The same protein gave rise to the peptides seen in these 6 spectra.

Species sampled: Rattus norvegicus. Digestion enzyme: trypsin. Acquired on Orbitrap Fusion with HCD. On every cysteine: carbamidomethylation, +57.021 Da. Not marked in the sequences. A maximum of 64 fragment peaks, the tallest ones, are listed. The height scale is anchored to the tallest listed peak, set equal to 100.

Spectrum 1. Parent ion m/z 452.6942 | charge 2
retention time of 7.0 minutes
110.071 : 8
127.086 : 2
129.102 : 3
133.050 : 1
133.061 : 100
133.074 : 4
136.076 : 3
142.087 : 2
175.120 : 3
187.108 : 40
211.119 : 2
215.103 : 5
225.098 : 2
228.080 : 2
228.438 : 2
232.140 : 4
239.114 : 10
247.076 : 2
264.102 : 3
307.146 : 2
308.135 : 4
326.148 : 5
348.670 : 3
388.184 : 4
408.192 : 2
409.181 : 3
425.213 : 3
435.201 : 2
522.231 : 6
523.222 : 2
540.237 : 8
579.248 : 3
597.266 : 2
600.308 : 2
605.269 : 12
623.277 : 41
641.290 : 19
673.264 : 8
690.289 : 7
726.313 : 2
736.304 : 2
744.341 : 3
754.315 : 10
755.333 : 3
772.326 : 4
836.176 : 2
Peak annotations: 133.06 = y1, 264.10 = y2, 690.29 = y6, 215.10 = b2, 540.24 = b5, 641.29 = b6, 772.33 = b7, 247.08 = y2-NH3, 673.26 = y6-NH3, 435.20 = b4-H2O, 522.23 = b5-H2O, 623.28 = b6-H2O, 754.32 = b7-H2O, 187.11 = a2, 211.12 = internal TH-CO, 225.10 = internal HS, 239.11 = internal TH, 308.14 = internal THS-H2O, 326.15 = internal THS, 425.21 = internal VTHS, 110.07 = H immonium
Assignment: DVTHSTMN
Assignment confidence: 95%

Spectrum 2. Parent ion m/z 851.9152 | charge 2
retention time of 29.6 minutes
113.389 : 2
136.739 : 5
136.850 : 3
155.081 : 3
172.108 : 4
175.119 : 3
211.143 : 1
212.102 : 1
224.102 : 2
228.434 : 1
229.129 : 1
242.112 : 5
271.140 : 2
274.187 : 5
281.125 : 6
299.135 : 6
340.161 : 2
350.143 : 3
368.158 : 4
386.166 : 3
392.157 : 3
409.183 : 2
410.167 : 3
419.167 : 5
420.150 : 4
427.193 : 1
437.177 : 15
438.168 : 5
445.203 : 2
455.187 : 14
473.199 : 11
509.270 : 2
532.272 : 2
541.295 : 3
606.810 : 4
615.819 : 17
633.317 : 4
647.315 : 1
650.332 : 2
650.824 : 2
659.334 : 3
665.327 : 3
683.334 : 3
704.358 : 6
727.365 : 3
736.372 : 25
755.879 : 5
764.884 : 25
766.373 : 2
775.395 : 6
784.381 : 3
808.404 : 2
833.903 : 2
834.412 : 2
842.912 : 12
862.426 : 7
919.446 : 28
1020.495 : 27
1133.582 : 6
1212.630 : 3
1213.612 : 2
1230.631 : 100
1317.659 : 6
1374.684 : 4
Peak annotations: 175.12 = y1, 274.19 = y2, 532.27 = y4, 633.32 = y5, 704.36 = y6, 775.40 = y7, 862.43 = y8, 919.45 = y9, 1020.50 = y10, 1133.58 = y11, 1230.63 = y12, 615.82 = y12++, 1317.66 = y13, 659.33 = y13++, 1374.68 = y14, 736.37 = y15++, 764.88 = y16++, 808.40 = y17++, 386.17 = b5, 473.20 = b6, 683.33 = b8, 784.38 = b9, 1212.63 = y12-H2O, 1213.61 = y12-NH3, 606.81 = y12-H2O++, 650.33 = y13-H2O++, 650.82 = y13-NH3++, 727.37 = y15-H2O++, 755.88 = y16-H2O++, 368.16 = b5-H2O, 455.19 = b6-H2O, 665.33 = b8-H2O, 766.37 = b9-H2O, 445.20 = a6, 842.91 = p-H2O++, 155.08 = internal GP, 211.14 = internal PL, 212.10 = internal GPG, 224.10 = internal SGP-H2O, 242.11 = internal SGP, 299.14 = internal SGPG
Assignment: SSGPGSPLTGSAATEEVR
Assignment confidence: 99%

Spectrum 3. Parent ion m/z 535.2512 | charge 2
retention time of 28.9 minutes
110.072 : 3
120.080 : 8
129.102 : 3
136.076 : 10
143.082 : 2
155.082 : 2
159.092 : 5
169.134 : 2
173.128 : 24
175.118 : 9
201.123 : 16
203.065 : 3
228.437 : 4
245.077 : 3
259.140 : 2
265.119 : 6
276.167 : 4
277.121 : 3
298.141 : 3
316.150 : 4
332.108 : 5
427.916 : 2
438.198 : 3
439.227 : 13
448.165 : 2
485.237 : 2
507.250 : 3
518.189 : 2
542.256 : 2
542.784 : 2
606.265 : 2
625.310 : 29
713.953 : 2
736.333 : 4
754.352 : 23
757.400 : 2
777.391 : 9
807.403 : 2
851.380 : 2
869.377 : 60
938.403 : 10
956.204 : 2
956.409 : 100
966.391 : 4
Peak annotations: 175.12 = y1, 276.17 = y2, 439.23 = y3, 625.31 = y4, 754.35 = y5, 869.38 = y6, 956.41 = y7, 201.12 = b2, 316.15 = b3, 259.14 = y2-NH3, 736.33 = y5-H2O, 938.40 = y7-H2O, 298.14 = b3-H2O, 173.13 = a2, 203.07 = internal SD, 245.08 = internal DE, 265.12 = internal YT, 332.11 = internal SDE, 518.19 = internal SDEW, 136.08 = Y immonium, 159.09 = W immonium
Assignment: ISDEWYTR
Assignment confidence: 99%

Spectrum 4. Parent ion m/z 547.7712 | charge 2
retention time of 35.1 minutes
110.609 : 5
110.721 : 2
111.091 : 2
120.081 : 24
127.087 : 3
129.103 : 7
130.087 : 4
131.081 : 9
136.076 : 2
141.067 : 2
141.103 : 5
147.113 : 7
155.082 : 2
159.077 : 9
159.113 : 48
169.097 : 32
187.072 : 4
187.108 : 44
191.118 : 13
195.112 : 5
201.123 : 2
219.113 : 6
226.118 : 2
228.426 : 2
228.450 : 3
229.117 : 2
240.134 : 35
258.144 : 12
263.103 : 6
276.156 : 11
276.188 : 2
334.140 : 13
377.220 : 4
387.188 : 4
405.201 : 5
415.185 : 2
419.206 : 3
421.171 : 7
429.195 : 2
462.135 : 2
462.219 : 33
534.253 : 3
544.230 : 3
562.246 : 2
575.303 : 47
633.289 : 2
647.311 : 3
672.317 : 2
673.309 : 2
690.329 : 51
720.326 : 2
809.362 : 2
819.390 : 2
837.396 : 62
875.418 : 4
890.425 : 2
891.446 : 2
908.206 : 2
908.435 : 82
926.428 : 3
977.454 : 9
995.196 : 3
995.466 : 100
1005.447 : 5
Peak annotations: 147.11 = y1, 276.16 = y2, 405.20 = y3, 462.22 = y4, 575.30 = y5, 690.33 = y6, 837.40 = y7, 419.21 = y7++, 908.44 = y8, 995.47 = y9, 187.11 = b2, 258.14 = b3, 819.39 = b8, 129.10 = y1-H2O, 130.09 = y1-NH3, 387.19 = y3-H2O, 672.32 = y6-H2O, 673.31 = y6-NH3, 890.43 = y8-H2O, 977.45 = y9-H2O, 169.10 = b2-H2O, 240.13 = b3-H2O, 159.11 = a2, 131.08 = internal SA-CO, 141.07 = internal SA-H2O, 159.08 = internal SA, 187.07 = internal GE, 191.12 = internal AF-CO, 201.12 = internal DI-CO, 219.11 = internal AF, 229.12 = internal DI, 263.10 = internal FD, 334.14 = internal AFD, 415.19 = internal DIGE, 421.17 = internal SAFD, 429.20 = internal IGEE, 120.08 = F immonium
Assignment: VSAFDIGEEK
Assignment confidence: 99%

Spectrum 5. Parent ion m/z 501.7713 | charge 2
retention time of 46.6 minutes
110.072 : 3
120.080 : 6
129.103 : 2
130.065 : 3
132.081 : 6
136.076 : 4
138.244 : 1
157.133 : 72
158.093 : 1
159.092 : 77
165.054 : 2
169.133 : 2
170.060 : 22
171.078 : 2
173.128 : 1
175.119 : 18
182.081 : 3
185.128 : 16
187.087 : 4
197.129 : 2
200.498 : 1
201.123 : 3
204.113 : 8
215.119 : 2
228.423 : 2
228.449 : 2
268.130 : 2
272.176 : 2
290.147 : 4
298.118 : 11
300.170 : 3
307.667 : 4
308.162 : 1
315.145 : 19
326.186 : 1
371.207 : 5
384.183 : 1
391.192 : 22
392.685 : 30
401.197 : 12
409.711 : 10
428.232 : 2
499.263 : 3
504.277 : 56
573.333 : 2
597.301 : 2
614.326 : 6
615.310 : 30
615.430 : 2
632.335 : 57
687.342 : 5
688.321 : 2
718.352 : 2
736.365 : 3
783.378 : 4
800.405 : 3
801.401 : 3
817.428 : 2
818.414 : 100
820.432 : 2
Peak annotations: 175.12 = y1, 290.15 = y2, 391.19 = y3, 504.28 = y4, 632.34 = y5, 818.41 = y6, 409.71 = y6++, 185.13 = b2, 371.21 = b3, 499.26 = b4, 158.09 = y1-NH3, 614.33 = y5-H2O, 615.31 = y5-NH3, 307.67 = y5-H2O++, 800.41 = y6-H2O, 401.20 = y6-NH3++, 157.13 = a2, 272.18 = internal IW-CO, 300.17 = internal IW, 315.15 = internal WQ, 428.23 = internal IWQ, 159.09 = W immonium
Assignment: AIWQITDR
Assignment confidence: 99%

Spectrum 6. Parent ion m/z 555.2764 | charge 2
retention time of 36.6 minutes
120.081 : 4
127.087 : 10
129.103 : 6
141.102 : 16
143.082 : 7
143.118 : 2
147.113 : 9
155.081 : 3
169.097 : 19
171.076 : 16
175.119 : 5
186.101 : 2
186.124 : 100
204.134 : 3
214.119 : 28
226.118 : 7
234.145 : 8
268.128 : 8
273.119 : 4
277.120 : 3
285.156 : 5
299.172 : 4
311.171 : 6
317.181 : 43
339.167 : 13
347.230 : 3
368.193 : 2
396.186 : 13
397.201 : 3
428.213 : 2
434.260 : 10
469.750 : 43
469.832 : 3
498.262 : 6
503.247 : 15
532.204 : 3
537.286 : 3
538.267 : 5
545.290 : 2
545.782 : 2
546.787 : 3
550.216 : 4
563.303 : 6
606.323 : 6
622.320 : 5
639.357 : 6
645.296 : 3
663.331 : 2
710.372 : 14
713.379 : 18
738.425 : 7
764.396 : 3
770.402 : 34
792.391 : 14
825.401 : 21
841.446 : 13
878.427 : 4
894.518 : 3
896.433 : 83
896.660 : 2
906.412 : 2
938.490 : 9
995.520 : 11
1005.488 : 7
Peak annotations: 147.11 = y1, 234.15 = y2, 347.23 = y3, 434.26 = y4, 563.30 = y5, 710.37 = y6, 825.40 = y7, 896.43 = y8, 498.26 = y9++, 214.12 = b2, 285.16 = b3, 129.10 = y1-H2O, 545.29 = y5-H2O, 878.43 = y8-H2O, 268.13 = b3-NH3, 186.12 = a2, 277.12 = internal FE, 120.08 = F immonium
Assignment: NVADFESLSK
Assignment confidence: 99%

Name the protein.
Collagen type XII alpha 1 chain (Col12a1, A0A0G2KAJ7).